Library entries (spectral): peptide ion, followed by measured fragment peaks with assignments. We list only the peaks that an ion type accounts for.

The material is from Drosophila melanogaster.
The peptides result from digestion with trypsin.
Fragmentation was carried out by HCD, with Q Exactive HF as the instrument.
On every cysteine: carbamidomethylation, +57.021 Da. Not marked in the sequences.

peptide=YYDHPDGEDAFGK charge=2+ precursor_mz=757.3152
110.072 47 Imm-H
120.081 30 Imm-F
129.103 27 y1-H2O+
130.086 13 y1-NH3+
136.076 30 Imm-Y
147.113 20 y1+
186.123 13 y2-H2O+
187.109 2 y2-NH3+
204.134 53 y2+
225.098 23 internal DH-CO
235.118 3 internal HP
253.093 21 internal DH
299.139 21 a2+
327.133 3 b2+
351.204 23 y3+
399.149 6 internal PDGE
416.158 8 internal YDH
422.238 27 y4+
442.160 6 b3+
514.177 11 internal PDGED
527.735 7 y10-H2O++
536.740 16 y10++
537.263 10 y5+
546.702 3 b9++
551.225 39 a4+
579.220 29 b4+
585.220 7 internal PDGEDA
594.258 9 y11++
675.786 6 y12++
723.333 22 y7+
748.308 7 prec-H2O++
791.300 7 b6+
838.359 12 y8+
917.403 6 y9-H2O+
935.412 100 y9+
977.363 3 b8+
1072.467 8 y10+
1092.394 17 b9+
1135.432 3 a10+
1163.429 22 b10+
1187.507 9 y11+
1282.510 6 a11+
1310.505 10 b11+
1367.516 7 b12+
Posterior probability: 99%

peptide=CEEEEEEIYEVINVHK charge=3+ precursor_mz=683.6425
147.113 39 y1+
215.139 39 internal EI-CO
241.083 46 internal EE-H2O
243.134 58 internal EI
259.093 66 internal EE
262.086 41 a2+
265.118 21 internal YE-CO
266.160 38 y2-H2O+
284.172 64 y2+
290.081 46 b2+
293.113 48 internal YE
370.124 35 internal EEE-H2O
383.240 18 y3+
388.136 36 internal EEE
419.121 48 b3+
497.286 57 y4+
530.159 17 b4-H2O+
548.166 30 b4+
610.369 84 y5+
659.199 16 b5-H2O+
677.210 30 b5+
709.440 63 y6+
806.251 31 b6+
820.461 19 y7-H2O+
838.484 81 y7+
917.285 30 b7-H2O+
935.296 59 b7+
1001.542 100 y8+
1048.382 20 b8+
1114.629 21 y9+
Posterior probability: 99%

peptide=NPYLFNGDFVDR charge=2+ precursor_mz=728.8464
120.081 32 Imm-F
136.076 61 Imm-Y
175.119 55 y1+
184.109 5 a2+
195.076 8 b2-NH3+
212.103 20 b2+
233.128 14 internal PY-CO
261.124 24 internal PY
357.155 15 b3-H2O+
358.139 34 b3-NH3+
375.168 32 b3+
471.224 6 b4-NH3+
488.251 4 b4+
536.286 30 y4+
651.308 4 y5+
708.333 15 y6+
805.346 4 y7-NH3+
822.383 41 y7+
952.415 7 y8-NH3+
969.442 100 y8+
1082.532 59 y9+
1245.590 18 y10+
Posterior probability: 99%

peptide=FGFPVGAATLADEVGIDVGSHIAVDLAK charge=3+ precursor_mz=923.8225
197.129 33 internal PV
201.123 16 y2-NH3+
205.097 22 b2+
218.150 20 y2+
254.150 37 internal PVG
302.149 8 internal GFP
325.187 35 internal PVGA
331.235 29 y3+
352.162 14 b3+
396.224 34 internal PVGAA
446.259 26 y4+
497.276 8 y10-NH3++
545.328 16 y5+
555.322 19 y11++
616.369 41 y6+
697.888 18 y14++
729.447 17 y7+
806.768 18 y25+++
866.501 19 y8+
869.452 9 y17++
904.969 25 y18++
953.532 16 y9+
961.511 16 b10+
1010.565 68 y10+
1012.045 17 y20++
1012.543 22 y20++ 13C
1109.629 41 y11+
1111.599 43 y23++
1209.646 9 y25++
1210.139 18 y25++ 13C
1224.657 75 y12+
1337.725 16 y13+
1394.765 100 y14+
1493.818 29 y15+
1737.893 21 y17+
1808.922 16 y18+
Posterior probability: 99%

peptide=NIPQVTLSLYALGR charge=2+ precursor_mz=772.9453
136.076 27 Imm-Y
175.120 14 y1+
198.124 16 internal PQ-CO
200.140 66 a2+
226.119 100 internal PQ
228.135 7 b2+
232.141 5 y2+
325.186 41 b3+
345.226 4 y3+
579.325 15 y5+
650.872 5 y12-NH3++
659.381 22 y12++
692.407 5 y6+
779.441 33 y7+
892.526 26 y8+
993.577 76 y9+
1092.637 78 y10+
1220.701 7 y11+
1317.767 55 y12+
Posterior probability: 99%